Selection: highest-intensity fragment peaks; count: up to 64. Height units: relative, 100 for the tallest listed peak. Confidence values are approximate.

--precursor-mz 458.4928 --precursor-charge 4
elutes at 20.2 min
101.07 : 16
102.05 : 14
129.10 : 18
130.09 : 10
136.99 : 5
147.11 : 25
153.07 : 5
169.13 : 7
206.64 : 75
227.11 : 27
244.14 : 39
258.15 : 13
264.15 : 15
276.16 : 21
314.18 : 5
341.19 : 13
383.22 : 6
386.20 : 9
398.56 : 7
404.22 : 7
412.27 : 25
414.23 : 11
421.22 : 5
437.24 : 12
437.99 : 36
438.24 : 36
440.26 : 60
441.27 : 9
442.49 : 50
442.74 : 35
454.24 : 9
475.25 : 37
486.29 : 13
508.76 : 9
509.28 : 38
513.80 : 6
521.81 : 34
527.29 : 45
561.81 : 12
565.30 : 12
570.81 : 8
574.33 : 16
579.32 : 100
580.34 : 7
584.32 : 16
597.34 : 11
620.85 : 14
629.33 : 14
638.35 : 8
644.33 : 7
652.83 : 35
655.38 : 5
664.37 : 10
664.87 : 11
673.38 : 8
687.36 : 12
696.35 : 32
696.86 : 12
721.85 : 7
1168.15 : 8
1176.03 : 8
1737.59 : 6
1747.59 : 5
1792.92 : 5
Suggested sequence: SRPVSM[+15.9949]DARIQVAQEK - 0.99
Calculated monoisotopic mass: 1829.9418 Da
Error: +0.2 ppm
Share of listed intensity explained: 68%
Cleavages seen: 14 of 15
From protein: Serine/threonine-protein kinase 10 (STK10, O94804)
Position in protein: 413-428
Peak assignments: 101.07 -> imm Q; 102.05 -> imm E; 129.10 -> y1-H2O; 130.09 -> y1-NH3; 147.11 -> y1; 227.11 -> b2-NH3; 244.14 -> b2; 258.15 -> y2-H2O; 264.15 -> b5^2+; 276.16 -> y2; 341.19 -> b3; 386.20 -> y3-H2O; 404.22 -> y3; 412.27 -> a4; 440.26 -> b4; 442.49 -> precursor-CH4SO^4+; 442.74 -> precursor-CH4SO^4+ isotope; 454.24 -> precursor-NH3^4+; 475.25 -> y4; 486.29 -> y8^2+; 508.76 -> b9^2+; 509.28 -> b5-H2O; 521.81 -> y9^2+; 527.29 -> b5; 565.30 -> b10^2+; 570.81 -> y10-NH3^2+; 574.33 -> y5; 579.32 -> y10^2+; 629.33 -> b11^2+; 644.33 -> y11-NH3^2+; 652.83 -> y11^2+; 687.36 -> y12-H2O^2+; 696.35 -> y12^2+

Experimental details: The sample was sourced from Homo sapiens. Proteins were proteolysed with trypsin. For these spectra the fragmentation method was HCD.